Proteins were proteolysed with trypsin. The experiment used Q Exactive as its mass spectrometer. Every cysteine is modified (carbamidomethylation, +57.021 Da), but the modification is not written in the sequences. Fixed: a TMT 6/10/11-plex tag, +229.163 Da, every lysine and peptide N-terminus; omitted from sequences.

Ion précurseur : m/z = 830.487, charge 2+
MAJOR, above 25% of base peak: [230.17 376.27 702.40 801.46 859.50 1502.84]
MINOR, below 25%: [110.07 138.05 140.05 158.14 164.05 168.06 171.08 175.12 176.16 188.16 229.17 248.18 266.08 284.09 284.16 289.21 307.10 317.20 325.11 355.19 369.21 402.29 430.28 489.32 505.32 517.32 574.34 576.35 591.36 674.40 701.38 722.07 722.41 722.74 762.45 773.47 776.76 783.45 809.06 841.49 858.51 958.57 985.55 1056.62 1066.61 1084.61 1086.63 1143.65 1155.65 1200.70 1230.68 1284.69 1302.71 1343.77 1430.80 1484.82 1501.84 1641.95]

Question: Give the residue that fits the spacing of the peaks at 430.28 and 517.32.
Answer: Taking the difference yields 87.04, in agreement with serine (S), residue mass 87.03.

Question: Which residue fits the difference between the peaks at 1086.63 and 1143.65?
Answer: The spacing of 57.02 matches glycine (G), whose residue mass is 57.02.

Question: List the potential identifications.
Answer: SLSGQVPSVAEK
Assignment confidence: almost certain, 99%

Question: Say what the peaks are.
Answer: whole tag at 230.17, VPS internal at 284.16, a1 at 289.21, b1 at 317.20, PSVA internal at 355.19, y1 at 376.27, a2 at 402.29, b2 at 430.28, a3 at 489.32, y2 at 505.32, b3 at 517.32, b4 at 574.34, y3 at 576.35, a5 at 674.40, b5 at 702.40, y5 at 762.45, a6 at 773.47, b6-H2O at 783.45, b6 at 801.46, y6-H2O at 841.49, y6 at 859.50, y7 at 958.57, b8 at 985.55, a9 at 1056.62, b9-H2O at 1066.61, b9 at 1084.61, y8 at 1086.63, y9 at 1143.65, b10 at 1155.65, y10 at 1230.68, b11 at 1284.69, y11 at 1343.77

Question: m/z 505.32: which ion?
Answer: The ion y2 gives the peak at m/z 505.32; it corresponds to the last 2 residues (EK), charge 1+.

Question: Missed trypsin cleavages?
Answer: Zero.

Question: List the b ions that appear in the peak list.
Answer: b1, b2, b3, b4, b5, b6, b8, b9, b10 and b11.

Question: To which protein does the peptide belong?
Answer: FERM domain-containing protein (NEMVEDRAFT_v1g126053, A7SPH7), residues 179 to 190.